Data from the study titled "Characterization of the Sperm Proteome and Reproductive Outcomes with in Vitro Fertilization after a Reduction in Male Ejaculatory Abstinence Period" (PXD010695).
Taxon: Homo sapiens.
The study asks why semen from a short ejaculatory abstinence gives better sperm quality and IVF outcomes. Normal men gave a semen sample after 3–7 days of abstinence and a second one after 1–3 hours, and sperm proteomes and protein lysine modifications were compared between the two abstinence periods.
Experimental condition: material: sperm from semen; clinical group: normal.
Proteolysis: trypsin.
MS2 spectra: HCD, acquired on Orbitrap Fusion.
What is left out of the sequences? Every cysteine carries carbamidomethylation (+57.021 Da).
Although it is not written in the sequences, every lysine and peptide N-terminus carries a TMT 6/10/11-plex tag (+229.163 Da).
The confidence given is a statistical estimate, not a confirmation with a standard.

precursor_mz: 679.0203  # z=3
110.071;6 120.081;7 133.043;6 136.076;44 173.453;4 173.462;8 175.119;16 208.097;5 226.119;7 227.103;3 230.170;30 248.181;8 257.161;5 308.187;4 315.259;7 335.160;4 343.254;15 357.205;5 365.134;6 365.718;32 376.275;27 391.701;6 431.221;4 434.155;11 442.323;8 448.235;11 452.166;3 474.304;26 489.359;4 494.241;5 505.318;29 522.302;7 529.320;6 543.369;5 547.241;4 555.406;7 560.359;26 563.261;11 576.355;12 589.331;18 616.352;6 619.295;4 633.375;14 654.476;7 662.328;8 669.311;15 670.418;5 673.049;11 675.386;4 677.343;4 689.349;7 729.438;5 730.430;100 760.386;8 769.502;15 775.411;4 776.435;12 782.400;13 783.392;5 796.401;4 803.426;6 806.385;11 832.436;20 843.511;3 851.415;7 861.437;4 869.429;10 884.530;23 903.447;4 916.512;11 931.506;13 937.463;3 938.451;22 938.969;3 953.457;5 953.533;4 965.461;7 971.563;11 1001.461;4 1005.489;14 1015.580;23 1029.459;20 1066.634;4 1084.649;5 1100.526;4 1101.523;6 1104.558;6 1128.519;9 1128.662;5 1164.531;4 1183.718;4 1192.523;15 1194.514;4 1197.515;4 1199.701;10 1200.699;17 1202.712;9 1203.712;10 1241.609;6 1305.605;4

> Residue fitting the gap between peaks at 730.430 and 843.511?
For a gap of 113.081, the match is leucine or isoleucine (L/I), with residue mass 113.084.

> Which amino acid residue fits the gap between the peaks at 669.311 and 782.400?
That is a gap of 113.089, so it matches leucine or isoleucine (L/I) (residue mass 113.084).

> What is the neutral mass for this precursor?
Applying (m/z − 1.00728) × 3 yields 2034.039 Da.

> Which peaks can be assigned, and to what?
y1: 376.275
y2: 505.318
y3: 633.375
y4: 730.430
y4 2+: 365.718
y5: 843.511
b3: 669.311
b4: 782.400
b5: 869.429
b6: 1029.459
b7: 1192.523
b8: 1305.605
y3-NH3: 616.352
y3-H2O 2+: 308.187
y4-NH3 2+: 357.205
b5-H2O: 851.415
b6-CH4SO: 965.461
b7-CH4SO: 1128.519
b8-CH4SO: 1241.609
a6: 1001.461
a7: 1164.531
imm(C(cam)): 133.043
imm(Y): 136.076
whole tag: 230.170

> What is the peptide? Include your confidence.
M(ox)YELSCYLPQEK
Chance of being right: 0.90
Probable second peptide in the scan: IVLVDDSIVR, 2+, precursor 679.42. Ions: y1 175.119, b2 442.323, y4 474.304, b3 555.406, y5 589.331, b4 654.476, b5 769.502, y7 803.426, b6 884.530, y8 916.512, b7 971.563, y9 1015.580, b8 1084.649, b9 1183.718